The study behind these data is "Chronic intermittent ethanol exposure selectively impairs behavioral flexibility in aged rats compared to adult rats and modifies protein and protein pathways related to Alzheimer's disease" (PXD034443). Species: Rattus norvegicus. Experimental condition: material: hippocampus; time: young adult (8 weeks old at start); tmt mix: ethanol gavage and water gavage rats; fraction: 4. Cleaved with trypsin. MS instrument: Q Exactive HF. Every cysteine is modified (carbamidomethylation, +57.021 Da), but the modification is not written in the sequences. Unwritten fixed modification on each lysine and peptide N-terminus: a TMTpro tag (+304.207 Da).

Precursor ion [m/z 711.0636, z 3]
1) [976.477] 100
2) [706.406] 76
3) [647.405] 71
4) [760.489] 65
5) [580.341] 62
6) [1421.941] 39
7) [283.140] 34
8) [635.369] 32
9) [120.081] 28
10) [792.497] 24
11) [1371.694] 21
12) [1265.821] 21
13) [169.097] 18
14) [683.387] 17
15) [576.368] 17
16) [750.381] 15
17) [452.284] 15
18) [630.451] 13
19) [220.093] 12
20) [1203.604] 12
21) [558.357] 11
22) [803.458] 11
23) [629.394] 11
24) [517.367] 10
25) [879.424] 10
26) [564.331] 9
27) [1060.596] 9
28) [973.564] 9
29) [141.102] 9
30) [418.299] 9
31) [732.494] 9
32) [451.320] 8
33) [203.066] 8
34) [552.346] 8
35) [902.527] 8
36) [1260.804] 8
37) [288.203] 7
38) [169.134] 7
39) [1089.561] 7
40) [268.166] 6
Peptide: GLTAIPANLPETMTEIR (prob. 98%)
Modifications: only the fixed ones; Elemental formula: C87[13C]7H160N22[15N]2O29S; Explained intensity: 48%; Backbone bonds with an ion: 9 of 16; Residues whose order the peaks leave open: G1-T3, P6-A7, T12-E15, I16-R17
Peak identities: 288.203 is y2 +IR; 750.381 is y6; 879.424 is y7 +E; 976.477 is y8 +P; 1089.561 is y9 +L; 1203.604 is y10 +N; 1371.694 is y12 +PA; 576.368 is b3 +GLT; 647.405 is b4 +A; 760.489 is b5 +I; 558.357 is b3-H2O; 629.394 is b4-H2O; 732.494 is a5; 141.102 is internal PA-CO; 169.097 is internal PA; 283.140 is internal PAN